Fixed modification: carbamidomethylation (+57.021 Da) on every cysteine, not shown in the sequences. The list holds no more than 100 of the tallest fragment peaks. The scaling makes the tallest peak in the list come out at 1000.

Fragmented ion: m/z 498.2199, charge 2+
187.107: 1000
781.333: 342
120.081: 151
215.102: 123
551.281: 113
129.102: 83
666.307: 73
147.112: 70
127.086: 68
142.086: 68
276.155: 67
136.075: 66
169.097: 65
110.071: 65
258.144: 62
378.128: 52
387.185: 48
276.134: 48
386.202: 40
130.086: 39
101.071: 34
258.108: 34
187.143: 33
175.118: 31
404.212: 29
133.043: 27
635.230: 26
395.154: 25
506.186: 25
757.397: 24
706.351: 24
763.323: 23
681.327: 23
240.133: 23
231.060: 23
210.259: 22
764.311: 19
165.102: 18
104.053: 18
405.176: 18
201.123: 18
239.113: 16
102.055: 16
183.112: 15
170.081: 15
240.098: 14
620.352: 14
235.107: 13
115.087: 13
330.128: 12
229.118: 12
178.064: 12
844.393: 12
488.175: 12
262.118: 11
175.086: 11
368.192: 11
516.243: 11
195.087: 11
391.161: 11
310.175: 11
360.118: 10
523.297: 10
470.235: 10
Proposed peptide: DVDDFQEK (confidence 99%)
PTMs: none | Chemical formula: C42H62N10O18 | Theoretical neutral mass: 994.4244 Da | Precursor neutral mass: 994.425 Da
Identified fragments: 101.07: immonium Q, 102.06: immonium E, 120.08: immonium F, 129.10: y1-H2O, 130.09: y1-NH3, 147.11: y1, 187.11: a2, 215.10: b2, 231.06: int DD, 240.10: int QE-H2O, 258.11: int QE, 258.14: y2-H2O, 276.13: int FQ, 276.16: y2, 330.13: b3, 378.13: int DDF, 386.20: y3-H2O, 387.19: y3-NH3, 391.16: int DFQ, 404.21: y3, 405.18: int FQE, 506.19: int DDFQ, 551.28: y4, 666.31: y5, 763.32: y6-H2O, 764.31: y6-NH3, 781.33: y6

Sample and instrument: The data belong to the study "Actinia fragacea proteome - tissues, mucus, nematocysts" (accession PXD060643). This one is from Actinia fragacea. Sample conditions: extract: SDT buffer protein extract, trypsin digest. Proteolysis: trypsin. Measured on Q Exactive HF.